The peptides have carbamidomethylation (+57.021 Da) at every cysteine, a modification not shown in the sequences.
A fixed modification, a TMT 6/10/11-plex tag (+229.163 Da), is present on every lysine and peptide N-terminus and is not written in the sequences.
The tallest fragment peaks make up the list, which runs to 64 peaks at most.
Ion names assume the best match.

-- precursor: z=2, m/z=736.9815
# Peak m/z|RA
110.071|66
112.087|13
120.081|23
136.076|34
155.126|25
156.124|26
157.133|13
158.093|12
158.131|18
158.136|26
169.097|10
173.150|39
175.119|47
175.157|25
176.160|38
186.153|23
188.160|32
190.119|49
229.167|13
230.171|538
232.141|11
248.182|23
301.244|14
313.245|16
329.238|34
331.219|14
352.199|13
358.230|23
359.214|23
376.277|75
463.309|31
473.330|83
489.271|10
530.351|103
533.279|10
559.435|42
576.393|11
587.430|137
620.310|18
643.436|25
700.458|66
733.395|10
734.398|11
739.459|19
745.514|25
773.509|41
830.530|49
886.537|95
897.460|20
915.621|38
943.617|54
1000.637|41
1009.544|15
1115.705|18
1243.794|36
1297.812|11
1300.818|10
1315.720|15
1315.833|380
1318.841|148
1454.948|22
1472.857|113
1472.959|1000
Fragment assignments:
1472.959  parent
230.171  tag ion
587.430  b1
530.351  y3
886.537  y6
473.330  y2
376.277  y1
700.458  y5
943.617  b4
830.530  b3
559.435  a1
1000.637  b5
773.509  b2
915.621  a4
463.309  b4-H2O++
643.436  y4
745.514  a2
Best candidate: KWGLGPK
Conf.: 0.99
Modifications: only the fixed ones | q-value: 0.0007 | Protein: H/ACA ribonucleoprotein complex subunit DKC1 (DKC1, O60832) | Species: Homo sapiens | Measured neutral mass: 1471.948 Da

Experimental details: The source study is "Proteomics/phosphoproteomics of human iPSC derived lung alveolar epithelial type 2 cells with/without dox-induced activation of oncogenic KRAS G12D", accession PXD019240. Taxonomy: Homo sapiens. Sample conditions: strain: iPSC line with NKX2-1 GFP and SFTPC tdTomato reporters; material: iPSC-derived alveolar epithelial type 2 cells; genotype: doxycycline-inducible KRAS G12D in AAVS1; extract: whole proteome; tmt mix: doxycycline vs vehicle. The protease here was trypsin. Measured on Q Exactive HF-X. These are deconvoluted peaks, so an ion of higher charge, the precursor included, can appear at its 1+ m/z.